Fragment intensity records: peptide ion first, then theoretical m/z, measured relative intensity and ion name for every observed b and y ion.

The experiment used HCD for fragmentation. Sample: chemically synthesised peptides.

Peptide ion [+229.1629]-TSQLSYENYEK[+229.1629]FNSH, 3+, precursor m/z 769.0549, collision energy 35
<peaks>
156.08=100 "y1"
243.11=45 "y2"
331.22=15 "b1"
357.15=14 "y3"
418.25=14 "b2"
431.24=6 "y5 2+"
504.22=13 "y4"
546.31=56 "b3"
577.30=5 "y7 2+"
659.39=42 "b4"
746.42=53 "b5"
861.48=16 "y5"
901.47=8 "b11 2+"
909.49=16 "b6"
990.52=11 "y6"
1032.03=3 "b13 2+"
1038.53=16 "b7"
1075.54=7 "b14 2+"
1152.57=11 "b8"
1153.58=19 "y7"
1267.63=3 "y8"
1444.68=3 "b10"
</peaks>

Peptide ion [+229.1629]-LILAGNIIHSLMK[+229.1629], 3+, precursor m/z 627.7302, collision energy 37
<peaks>
343.25=11 "b1"
376.28=25 "y1"
422.75=32 "y5 2+"
456.34=14 "b2"
479.29=3 "y6 2+"
507.32=37 "y2"
569.42=20 "b3"
587.88=10 "b9 2+"
620.40=37 "y3"
631.40=9 "b10 2+"
640.46=18 "b4"
656.88=2 "y10 2+"
687.94=1 "b11 2+"
697.48=20 "b5"
707.43=84 "y4"
713.43=2 "y11 2+"
753.46=1 "b12 2+"
769.97=2 "y12 2+"
811.52=100 "b6"
844.49=55 "y5"
924.61=57 "b7"
957.58=9 "y6"
1037.69=34 "b8"
</peaks>

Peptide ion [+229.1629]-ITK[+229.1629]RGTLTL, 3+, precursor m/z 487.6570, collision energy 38
<peaks>
132.10=65 "y1"
233.15=100 "y2"
343.25=29 "b1"
401.28=94 "b3 2+"
444.30=53 "b2"
479.33=12 "b4 2+"
509.33=12 "y7 2+"
558.37=18 "b6 2+"
559.86=41 "y8 2+"
614.91=18 "b7 2+"
665.43=12 "b8 2+"
</peaks>

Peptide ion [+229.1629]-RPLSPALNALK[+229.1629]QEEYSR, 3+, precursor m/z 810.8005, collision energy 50
<peaks>
175.12=100 "y1"
193.64=2 "b1 2+"
262.15=18 "y2"
342.22=9 "b4 2+"
386.27=68 "b1"
390.75=12 "b5 2+"
425.21=38 "y3"
426.27=27 "b6 2+"
482.81=20 "b7 2+"
539.83=43 "b8 2+"
554.26=27 "y4"
575.35=15 "b9 2+"
596.41=6 "b3"
683.30=11 "y5"
683.44=6 "b4"
780.49=8 "b5"
811.36=13 "y6"
851.53=23 "b6"
964.61=10 "b7"
1078.66=14 "b8"
1149.69=7 "b9"
1168.62=8 "y7"
1262.78=8 "b10"
</peaks>

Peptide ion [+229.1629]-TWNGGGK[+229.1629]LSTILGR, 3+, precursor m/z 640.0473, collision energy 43
<peaks>
175.12=100 "y1"
232.14=25 "y2"
331.22=71 "b1"
345.22=17 "y3"
458.31=17 "y4"
517.30=14 "b2"
559.36=13 "y5"
580.33=42 "b7 2+"
587.38=6 "y9 2+"
615.89=9 "y10 2+"
631.34=22 "b3"
636.88=16 "b8 2+"
644.40=21 "y11 2+"
646.39=25 "y6"
680.39=27 "b9 2+"
688.36=8 "b4"
701.42=23 "y12 2+"
730.92=26 "b10 2+"
745.38=5 "b5"
759.47=14 "y7"
787.46=12 "b11 2+"
794.46=20 "y13 2+"
802.40=9 "b6"
844.00=4 "b12 2+"
872.51=14 "b13 2+"
1287.79=4 "y11"
1587.92=5 "y13"
</peaks>

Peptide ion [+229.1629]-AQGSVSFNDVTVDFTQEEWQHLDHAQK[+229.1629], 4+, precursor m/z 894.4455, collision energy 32
<peaks>
301.21=7 "b1"
356.72=5 "y4 2+"
376.28=40 "y1"
429.27=13 "b2"
486.29=6 "b3"
504.33=18 "y2"
539.30=18 "y7 2+"
573.32=32 "b4"
575.37=23 "y3"
593.30=4 "y12 3+"
672.39=100 "b5"
676.00=8 "y14 3+"
696.37=33 "y9 2+"
712.43=39 "y4"
714.35=7 "y15 3+"
747.37=9 "y16 3+"
759.42=66 "b6"
760.89=30 "y10 2+"
825.42=31 "y11 2+"
827.46=30 "y5"
889.44=35 "y12 2+"
906.49=25 "b7"
939.97=54 "y13 2+"
1013.50=43 "y14 2+"
1020.53=12 "b8"
1071.02=90 "y15 2+"
1077.60=24 "y7"
1120.55=37 "y16 2+"
1135.56=57 "b9"
1171.07=57 "y17 2+"
1220.61=10 "y18 2+"
1234.63=15 "b10"
1278.12=7 "y19 2+"
1335.67=8 "b11"
1391.74=5 "y9"
</peaks>

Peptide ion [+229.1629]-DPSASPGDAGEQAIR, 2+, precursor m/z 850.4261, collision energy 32
<peaks>
175.12=15 "y1"
288.20=2 "y2"
345.20=100 "b1"
359.24=2 "y3"
442.25=2 "b2"
487.30=13 "y4"
507.25=3 "y10 2+"
529.28=6 "b3"
600.32=15 "b4"
673.36=3 "y6"
678.33=6 "y14 2+"
687.35=31 "b5"
744.40=61 "y7"
859.43=3 "y8"
916.45=3 "y9"
956.45=36 "b8"
1013.50=30 "y10"
1027.49=4 "b9"
1084.51=3 "b10"
1100.53=13 "y11"
1171.57=6 "y12"
1213.55=10 "b11"
1258.60=4 "y13"
1341.61=3 "b12"
1355.66=87 "y14"
1412.65=5 "b13"
1525.73=5 "b14"
</peaks>

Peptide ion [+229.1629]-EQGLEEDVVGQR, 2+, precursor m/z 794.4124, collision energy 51
<peaks>
175.12=100 "y1"
303.18=10 "y2"
337.19=1 "y6 2+"
359.21=95 "b1"
360.20=21 "y3"
459.27=34 "y4"
487.27=54 "b2"
544.29=100 "b3"
558.34=45 "y5"
657.38=43 "b4"
673.36=6 "y6"
786.42=29 "b5"
802.41=3 "y7"
915.46=10 "b6"
931.45=1 "y8"
1030.49=29 "b7"
1101.55=2 "y10"
</peaks>

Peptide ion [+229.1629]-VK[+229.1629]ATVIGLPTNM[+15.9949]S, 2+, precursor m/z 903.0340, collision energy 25
<peaks>
253.09=3 "y2"
329.24=1 "b1"
367.13=7 "y3"
468.18=1 "y4"
535.87=3 "b6 2+"
564.38=5 "b7 2+"
565.23=99 "y5"
620.92=26 "b8 2+"
669.45=2 "b9 2+"
678.31=4 "y6"
686.50=2 "b2"
719.97=7 "b10 2+"
735.33=7 "y7"
757.53=2 "b3"
776.99=17 "b11 2+"
848.42=6 "y8"
850.51=28 "b12 2+"
858.58=3 "b4"
947.49=1 "y9"
957.65=12 "b5"
1070.73=23 "b6"
1127.76=12 "b7"
1240.84=100 "b8"
1438.94=4 "b10"
1552.98=2 "b11"
</peaks>